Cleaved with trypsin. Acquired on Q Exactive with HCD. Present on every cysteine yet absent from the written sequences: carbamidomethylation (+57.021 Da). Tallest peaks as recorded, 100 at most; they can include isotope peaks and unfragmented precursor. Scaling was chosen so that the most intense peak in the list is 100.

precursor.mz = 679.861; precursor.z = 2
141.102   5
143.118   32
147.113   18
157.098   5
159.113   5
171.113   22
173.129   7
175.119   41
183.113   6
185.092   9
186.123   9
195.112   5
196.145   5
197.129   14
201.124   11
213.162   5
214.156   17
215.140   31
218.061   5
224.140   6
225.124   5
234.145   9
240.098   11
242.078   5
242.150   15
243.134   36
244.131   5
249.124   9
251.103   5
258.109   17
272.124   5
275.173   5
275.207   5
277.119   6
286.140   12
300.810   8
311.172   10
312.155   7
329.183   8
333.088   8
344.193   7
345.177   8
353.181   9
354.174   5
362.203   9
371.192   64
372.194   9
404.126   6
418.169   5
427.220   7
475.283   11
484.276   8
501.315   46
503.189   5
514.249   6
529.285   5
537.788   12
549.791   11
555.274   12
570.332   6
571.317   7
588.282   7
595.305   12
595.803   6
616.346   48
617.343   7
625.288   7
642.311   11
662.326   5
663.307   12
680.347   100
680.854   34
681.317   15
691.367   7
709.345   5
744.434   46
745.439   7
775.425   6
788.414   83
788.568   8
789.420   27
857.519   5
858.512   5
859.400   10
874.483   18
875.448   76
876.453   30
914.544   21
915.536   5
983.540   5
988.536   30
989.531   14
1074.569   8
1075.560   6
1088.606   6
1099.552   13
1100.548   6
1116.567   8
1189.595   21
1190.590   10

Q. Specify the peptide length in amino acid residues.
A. The peptide has 12 residues.

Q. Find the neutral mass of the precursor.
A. Take the m/z, subtract 1.00728, multiply what remains by 2, and you get 1357.707 Da.

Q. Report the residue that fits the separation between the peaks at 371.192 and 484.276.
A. Measured gap 113.084 versus residue mass 113.084: a match to leucine or isoleucine (L/I).

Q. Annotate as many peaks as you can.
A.
| m/z | ion |
|---|---|
| 147.113 | y1 +K |
| 234.145 | y2 +S |
| 362.203 | y3 +Q |
| 475.283 | y4 +L |
| 691.367 | y6 +SE |
| 788.414 | y7 +P |
| 875.448 | y8 +S |
| 988.536 | y9 +L |
| 243.134 | b2 +LE |
| 371.192 | b3 +Q |
| 484.276 | b4 +L |
| 344.193 | y3-H2O |
| 345.177 | y3-NH3 |
| 1099.552 | y10-NH3 |
| 549.791 | y10-H2O++ |
| 225.124 | b2-H2O |
| 353.181 | b3-H2O |
| 215.140 | a2 |
| 272.124 | internal-SPS |
| 311.172 | internal-QLS-H2O |
| 329.183 | internal-QLS |
| 427.220 | internal-PSEL |
| 555.274 | internal-PSELQ |
| 642.311 | internal-PSELQS |
| 372.194 | b3 iso1 |
| 789.420 | y7 iso1 |
| 876.453 | y8 iso1 |
| 989.531 | y9 iso1 |
| 1100.548 | y10-NH3 iso1 |

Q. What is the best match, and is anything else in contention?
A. LEQLSPSELQSK
Reliability: 0.99

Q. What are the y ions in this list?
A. y1, y2, y3, y4, y6, y7, y8 and y9.

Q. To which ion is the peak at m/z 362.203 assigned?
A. Peak at m/z 362.203, assigned y3: the last 3 residues (QSK), charge 1+.

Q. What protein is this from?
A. Selenoprotein O (Selenoo, B2GVA1), residues 539 to 550; number of other genes with the same peptide: 1.

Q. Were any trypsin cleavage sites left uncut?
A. None were missed.